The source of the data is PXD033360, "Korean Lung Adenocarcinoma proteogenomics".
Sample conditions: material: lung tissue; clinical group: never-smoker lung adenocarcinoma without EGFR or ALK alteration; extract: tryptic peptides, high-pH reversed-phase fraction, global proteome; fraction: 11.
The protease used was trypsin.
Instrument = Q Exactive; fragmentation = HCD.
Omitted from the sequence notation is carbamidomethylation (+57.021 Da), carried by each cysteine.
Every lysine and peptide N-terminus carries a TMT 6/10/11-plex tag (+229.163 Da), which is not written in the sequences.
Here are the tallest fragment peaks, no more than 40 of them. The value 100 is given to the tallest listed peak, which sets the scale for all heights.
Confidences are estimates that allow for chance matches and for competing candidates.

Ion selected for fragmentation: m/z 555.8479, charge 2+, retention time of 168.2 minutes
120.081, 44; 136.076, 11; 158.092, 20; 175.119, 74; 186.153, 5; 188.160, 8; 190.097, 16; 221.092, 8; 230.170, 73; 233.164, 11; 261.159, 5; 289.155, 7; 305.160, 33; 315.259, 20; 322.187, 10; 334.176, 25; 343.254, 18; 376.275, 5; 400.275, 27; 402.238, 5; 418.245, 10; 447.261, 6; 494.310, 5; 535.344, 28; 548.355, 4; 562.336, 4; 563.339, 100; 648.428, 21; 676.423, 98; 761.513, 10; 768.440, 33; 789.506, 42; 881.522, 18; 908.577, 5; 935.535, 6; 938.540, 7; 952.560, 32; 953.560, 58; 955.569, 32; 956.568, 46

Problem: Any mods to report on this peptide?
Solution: Modifications to report: none.

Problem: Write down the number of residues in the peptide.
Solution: Length: 7 residues.

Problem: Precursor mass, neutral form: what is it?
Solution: 1109.681 Da. Working: subtract the proton mass 1.00728 from the m/z, then multiply by 2.

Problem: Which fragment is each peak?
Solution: immonium F (120.081), immonium Y (136.076), y1-17 (158.092), y1 (175.119), internal GY (221.092), tag ion (230.170), internal LF-28 (233.164), internal LF (261.159), y2-17 (305.160), a1 (315.259), y2 (322.187), internal GYL (334.176), b1 (343.254), b2 (400.275), y3-17 (418.245), internal GYLL (447.261), a3 (535.344), y4 (548.355), b3 (563.339), a4 (648.428), b4 (676.423), a5 (761.513), y6 (768.440), b5 (789.506)

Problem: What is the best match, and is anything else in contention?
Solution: LGYLLFR
Est. probability: 0.99

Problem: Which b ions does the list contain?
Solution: b1, b2, b3, b4 and b5.